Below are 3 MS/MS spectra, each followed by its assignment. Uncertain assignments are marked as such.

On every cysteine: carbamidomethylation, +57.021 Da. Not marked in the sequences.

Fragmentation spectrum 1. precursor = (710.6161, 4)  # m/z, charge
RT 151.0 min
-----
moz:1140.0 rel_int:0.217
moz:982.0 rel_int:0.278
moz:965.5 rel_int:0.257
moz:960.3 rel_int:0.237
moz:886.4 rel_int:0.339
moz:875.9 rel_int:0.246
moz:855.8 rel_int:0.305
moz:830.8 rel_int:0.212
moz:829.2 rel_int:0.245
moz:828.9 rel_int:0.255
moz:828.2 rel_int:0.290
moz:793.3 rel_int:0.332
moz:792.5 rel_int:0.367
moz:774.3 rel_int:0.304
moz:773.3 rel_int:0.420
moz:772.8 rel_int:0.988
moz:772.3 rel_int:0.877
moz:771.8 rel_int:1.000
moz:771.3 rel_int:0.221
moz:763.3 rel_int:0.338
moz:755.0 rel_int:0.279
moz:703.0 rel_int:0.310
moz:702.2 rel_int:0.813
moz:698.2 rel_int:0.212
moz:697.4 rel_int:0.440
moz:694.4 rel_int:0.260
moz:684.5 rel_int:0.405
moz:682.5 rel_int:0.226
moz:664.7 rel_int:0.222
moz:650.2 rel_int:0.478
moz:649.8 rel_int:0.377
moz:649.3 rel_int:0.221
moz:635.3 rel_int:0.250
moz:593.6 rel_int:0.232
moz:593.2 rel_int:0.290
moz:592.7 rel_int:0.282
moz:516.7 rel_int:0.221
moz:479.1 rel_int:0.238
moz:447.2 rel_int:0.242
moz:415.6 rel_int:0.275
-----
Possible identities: no reliable match

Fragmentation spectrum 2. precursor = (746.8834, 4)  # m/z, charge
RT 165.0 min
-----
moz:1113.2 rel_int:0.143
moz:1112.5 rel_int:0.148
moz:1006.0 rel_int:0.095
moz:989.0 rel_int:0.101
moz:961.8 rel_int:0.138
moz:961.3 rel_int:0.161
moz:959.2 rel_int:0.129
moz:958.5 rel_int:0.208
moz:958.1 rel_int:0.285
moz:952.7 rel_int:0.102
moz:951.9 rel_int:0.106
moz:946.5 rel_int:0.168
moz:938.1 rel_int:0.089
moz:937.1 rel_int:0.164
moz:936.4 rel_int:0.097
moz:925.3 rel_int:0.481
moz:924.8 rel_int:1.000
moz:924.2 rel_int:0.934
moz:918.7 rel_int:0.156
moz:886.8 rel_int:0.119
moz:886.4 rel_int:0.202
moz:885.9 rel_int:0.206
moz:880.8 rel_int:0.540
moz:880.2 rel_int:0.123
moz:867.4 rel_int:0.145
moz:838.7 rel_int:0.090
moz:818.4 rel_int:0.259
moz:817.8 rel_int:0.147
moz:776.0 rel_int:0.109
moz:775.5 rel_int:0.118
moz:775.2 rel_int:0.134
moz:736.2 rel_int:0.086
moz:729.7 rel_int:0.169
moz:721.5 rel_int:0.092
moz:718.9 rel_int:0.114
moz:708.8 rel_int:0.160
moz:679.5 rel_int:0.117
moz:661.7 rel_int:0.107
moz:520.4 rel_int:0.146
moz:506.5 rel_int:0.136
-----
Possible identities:
- LTN(deam)GFEVTSYIGGEGHNLQEHSVILIR: 60%
- LTNGFEVTSYIGGEGHN(deam)LQEHSVILIR: 20%
- LTNGFEVTSYIGGEGHNLQ(deam)EHSVILIR: 10%
Too few site-determining ions to place the modification firmly.
Marked peaks, assuming the first: 924.2 -> y25^3 | 880.8 -> b17-H2O^2 or b17-NH3^2 | 958.1 -> y26^3 | 885.9 -> y24^3 | 880.2 -> y16^2 | 936.4 -> y17^2

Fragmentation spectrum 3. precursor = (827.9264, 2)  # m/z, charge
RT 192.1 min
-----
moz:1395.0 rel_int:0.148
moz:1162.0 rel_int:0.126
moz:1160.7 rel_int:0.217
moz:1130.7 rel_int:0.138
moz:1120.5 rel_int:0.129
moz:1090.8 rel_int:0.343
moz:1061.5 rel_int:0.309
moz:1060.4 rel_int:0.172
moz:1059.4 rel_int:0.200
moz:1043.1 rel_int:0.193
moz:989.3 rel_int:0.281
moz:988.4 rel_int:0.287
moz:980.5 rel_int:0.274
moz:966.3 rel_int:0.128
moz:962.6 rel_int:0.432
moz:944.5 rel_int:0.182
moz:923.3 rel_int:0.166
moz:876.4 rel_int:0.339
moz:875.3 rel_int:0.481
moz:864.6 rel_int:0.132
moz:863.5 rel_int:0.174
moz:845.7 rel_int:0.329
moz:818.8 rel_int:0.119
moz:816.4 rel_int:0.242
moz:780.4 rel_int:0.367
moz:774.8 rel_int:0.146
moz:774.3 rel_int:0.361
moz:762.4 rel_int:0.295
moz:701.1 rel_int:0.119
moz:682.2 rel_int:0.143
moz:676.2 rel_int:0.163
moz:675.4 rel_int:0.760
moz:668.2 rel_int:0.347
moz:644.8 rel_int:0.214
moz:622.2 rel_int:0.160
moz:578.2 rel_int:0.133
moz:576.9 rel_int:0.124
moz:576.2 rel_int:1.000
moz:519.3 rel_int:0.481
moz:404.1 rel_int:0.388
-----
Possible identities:
- IFSFTALTVVGDGN(deam)GR: 90%
Error: +1.2 ppm; Share of listed intensity explained: 63%
Marked peaks: 576.2 -> y6 | 675.4 -> y7 | 875.3 -> y9 | 519.3 -> y5 | 962.6 -> b9-H2O | 404.1 -> y4 | 780.4 -> b7 | 774.3 -> y8 | 876.4 -> y9 iso1 | 1061.5 -> b10-H2O | 762.4 -> b7-H2O | 988.4 -> y10 | 980.5 -> b9 | 1160.7 -> y12 | 1059.4 -> y11 | 863.5 -> b8-H2O | 676.2 -> y7 iso1 | 578.2 -> b5-H2O | 818.8 -> parent-H2O^2

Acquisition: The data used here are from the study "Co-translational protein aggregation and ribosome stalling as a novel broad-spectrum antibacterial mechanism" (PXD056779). The sample comes from Escherichia coli. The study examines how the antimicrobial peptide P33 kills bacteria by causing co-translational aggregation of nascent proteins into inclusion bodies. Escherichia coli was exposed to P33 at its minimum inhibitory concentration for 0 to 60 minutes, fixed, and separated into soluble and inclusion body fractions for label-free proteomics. Digestion of the proteins employed trypsin. The spectra were recorded on LTQ Orbitrap Elite. Expect fragment mass errors of up to 0.5 m/z.